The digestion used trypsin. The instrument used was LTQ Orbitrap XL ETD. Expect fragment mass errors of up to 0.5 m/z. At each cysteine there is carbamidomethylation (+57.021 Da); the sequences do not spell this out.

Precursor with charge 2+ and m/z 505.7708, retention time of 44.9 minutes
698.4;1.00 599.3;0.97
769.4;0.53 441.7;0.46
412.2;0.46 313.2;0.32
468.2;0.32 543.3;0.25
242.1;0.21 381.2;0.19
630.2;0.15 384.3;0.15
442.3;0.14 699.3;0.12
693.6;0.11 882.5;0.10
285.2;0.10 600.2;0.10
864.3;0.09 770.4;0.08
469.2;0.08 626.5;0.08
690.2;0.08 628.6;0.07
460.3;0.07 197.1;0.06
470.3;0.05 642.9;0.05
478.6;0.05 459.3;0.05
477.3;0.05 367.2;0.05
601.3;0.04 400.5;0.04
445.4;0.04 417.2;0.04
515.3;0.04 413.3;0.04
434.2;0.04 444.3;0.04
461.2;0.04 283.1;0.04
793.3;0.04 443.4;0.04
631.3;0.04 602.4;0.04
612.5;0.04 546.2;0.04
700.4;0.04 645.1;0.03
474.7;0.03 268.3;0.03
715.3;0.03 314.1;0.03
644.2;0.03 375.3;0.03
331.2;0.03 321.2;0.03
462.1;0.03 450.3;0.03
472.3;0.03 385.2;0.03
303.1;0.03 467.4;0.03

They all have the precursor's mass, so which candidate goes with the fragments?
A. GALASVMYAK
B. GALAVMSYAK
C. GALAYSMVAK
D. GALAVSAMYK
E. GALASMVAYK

Chosen: B (GALAVMSYAK). Matched ions (b and y): 13 for A, 16 for B, 11 for C, 11 for D and 12 for E.

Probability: 99%
Peak labels: 381.2: y3 | 468.2: y4 | 599.3: y5 | 698.4: y6 | 769.4: y7 | 882.5: y8 | 441.7: y8^2+ | 242.1: b3 | 313.2: b4 | 412.2: b5 | 543.3: b6 | 630.2: b7 | 793.3: b8 | 864.3: b9 | 450.3: y4-H2O | 285.2: a4 | 384.3: a5 | 515.3: a6 | 413.3: b5 isotope | 469.2: y4 isotope | 600.2: y5 isotope | 631.3: b7 isotope | 699.3: y6 isotope | 770.4: y7 isotope